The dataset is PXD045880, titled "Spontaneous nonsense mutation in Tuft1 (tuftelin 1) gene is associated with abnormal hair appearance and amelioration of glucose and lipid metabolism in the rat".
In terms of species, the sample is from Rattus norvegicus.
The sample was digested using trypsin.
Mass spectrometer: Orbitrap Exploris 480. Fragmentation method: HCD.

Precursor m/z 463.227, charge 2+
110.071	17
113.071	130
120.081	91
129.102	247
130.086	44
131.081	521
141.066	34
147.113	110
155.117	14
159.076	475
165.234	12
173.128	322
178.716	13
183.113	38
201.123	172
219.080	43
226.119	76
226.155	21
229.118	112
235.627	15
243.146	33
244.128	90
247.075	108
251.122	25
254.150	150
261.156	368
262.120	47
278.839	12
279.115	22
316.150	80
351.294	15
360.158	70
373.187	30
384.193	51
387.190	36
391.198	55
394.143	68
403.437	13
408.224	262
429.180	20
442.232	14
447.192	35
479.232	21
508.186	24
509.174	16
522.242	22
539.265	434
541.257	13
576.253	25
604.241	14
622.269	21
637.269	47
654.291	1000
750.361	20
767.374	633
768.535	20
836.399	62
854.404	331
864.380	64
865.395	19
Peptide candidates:
  ASLDMFNK	99%
Modified residues: none; Molecular formula: C40H64N10O13S; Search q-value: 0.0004; Protein: Hydroxymethylglutaryl-CoA synthase, mitochondrial (Hmgcs2, P22791); Residues: 359-366; Taxon: Rattus norvegicus; Measured neutral mass: 924.439 Da; Residues whose order the peaks leave open: none
Interpreted peaks:
ion	m/z
Imm-F	120.08
y1-H2O+	129.10
y1-NH3+	130.09
a2+	131.08
b2-H2O+	141.07
y1+	147.11
b2+	159.08
int(SL-CO)	173.13
int(SL-H2O)	183.11
int(SL)	201.12
int(DM-CO)	219.08
int(LD)	229.12
y2-H2O+	243.15
y2-NH3+	244.13
int(DM)	247.08
int(MF-CO)	251.12
b3-H2O+	254.15
y2+	261.16
int(FN)	262.12
int(MF)	279.12
int(SLD)	316.15
int(LDM)	360.16
y6++	384.19
b4+	387.19
y3-NH3+	391.20
int(DMF)	394.14
y3+	408.22
int(SLDM)	447.19
int(DMFN)	508.19
y4-NH3+	522.24
y4+	539.27
y5-NH3+	637.27
y5+	654.29
y6+	767.37
y7-H2O+	836.40
y7+	854.40